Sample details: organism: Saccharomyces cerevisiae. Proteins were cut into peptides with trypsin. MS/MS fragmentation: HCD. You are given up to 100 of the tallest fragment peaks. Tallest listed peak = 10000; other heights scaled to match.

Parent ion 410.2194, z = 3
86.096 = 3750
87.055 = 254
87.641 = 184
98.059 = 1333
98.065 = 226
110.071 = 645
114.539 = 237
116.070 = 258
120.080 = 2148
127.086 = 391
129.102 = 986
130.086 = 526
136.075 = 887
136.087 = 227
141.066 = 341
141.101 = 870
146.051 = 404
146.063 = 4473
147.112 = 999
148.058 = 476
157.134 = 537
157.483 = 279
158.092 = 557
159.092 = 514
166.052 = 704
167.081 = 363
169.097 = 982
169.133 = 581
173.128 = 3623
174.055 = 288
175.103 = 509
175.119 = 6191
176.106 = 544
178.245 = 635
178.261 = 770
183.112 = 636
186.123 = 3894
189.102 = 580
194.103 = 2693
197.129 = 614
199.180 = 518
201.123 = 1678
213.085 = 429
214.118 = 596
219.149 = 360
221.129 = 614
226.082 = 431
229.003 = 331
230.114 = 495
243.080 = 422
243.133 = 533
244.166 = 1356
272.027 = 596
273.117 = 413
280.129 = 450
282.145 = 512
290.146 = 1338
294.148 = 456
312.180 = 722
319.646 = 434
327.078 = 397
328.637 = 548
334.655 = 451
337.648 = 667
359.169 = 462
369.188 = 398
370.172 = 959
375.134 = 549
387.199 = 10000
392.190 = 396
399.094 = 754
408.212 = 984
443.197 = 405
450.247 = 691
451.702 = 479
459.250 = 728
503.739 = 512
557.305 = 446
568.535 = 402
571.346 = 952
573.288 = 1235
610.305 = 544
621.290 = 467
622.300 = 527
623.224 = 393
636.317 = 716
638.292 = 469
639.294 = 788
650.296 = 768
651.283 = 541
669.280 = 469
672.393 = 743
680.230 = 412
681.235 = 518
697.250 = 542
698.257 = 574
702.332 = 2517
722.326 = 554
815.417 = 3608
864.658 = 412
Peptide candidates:
* NVSILENFHR - 99%
Calculated monoisotopic mass: 1227.6360 Da | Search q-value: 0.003
Fragment assignments:
  86.096 immonium L/I
  87.055 a1
  110.071 immonium H
  120.080 immonium F
  158.092 y1-NH3
  175.119 y1
  186.123 a2
  214.118 b2
  312.180 y2
  408.212 y6++
  459.250 y3
  573.288 y4
  702.332 y5
  815.417 y6